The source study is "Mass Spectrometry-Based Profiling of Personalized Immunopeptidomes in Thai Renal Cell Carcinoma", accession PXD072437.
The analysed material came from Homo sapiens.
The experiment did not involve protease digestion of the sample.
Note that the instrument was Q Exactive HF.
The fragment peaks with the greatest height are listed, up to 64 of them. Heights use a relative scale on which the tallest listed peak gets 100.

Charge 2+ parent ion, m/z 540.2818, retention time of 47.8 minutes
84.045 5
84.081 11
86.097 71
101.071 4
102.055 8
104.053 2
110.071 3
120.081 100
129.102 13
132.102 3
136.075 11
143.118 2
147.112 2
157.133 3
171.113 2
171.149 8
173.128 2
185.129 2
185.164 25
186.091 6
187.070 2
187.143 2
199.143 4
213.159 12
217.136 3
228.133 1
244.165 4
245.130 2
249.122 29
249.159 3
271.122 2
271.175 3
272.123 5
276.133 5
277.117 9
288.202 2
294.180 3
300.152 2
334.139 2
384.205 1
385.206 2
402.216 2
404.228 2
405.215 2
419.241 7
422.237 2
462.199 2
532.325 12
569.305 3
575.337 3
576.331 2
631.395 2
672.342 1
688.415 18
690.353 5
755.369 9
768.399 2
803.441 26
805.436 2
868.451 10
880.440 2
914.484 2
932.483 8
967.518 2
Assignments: 132.102 (y1 +L) | 288.202 (y2 +R) | 419.241 (y3 +M) | 532.325 (y4 +L) | 631.395 (y5 +V) | 688.415 (y6 +G) | 803.441 (y7 +D) | 932.483 (y8 +E) | 277.117 (b2 +FE) | 271.175 (y2-NH3) | 402.216 (y3-NH3) | 249.122 (a2) | 185.164 (int(VL-CO)) | 213.159 (int(VL)) | 217.136 (int(LM-CO)) | 245.130 (int(LM)) | 272.123 (int(DGV)) | 385.206 (int(DGVL)) | 84.045 (E-H2O immonium) | 86.097 (L/I immonium) | 102.055 (E immonium) | 104.053 (M immonium) | 120.081 (F immonium)
Peptide call: FEDGVLMRL
Assignment confidence: high, 99%
Mods: none
Error: +0.9 ppm
Cleavages seen: 8 of 8
Protein match: Serine/threonine-protein kinase ATR (ATR, Q13535)
Protein positions: 329-337
Taxon: Homo sapiens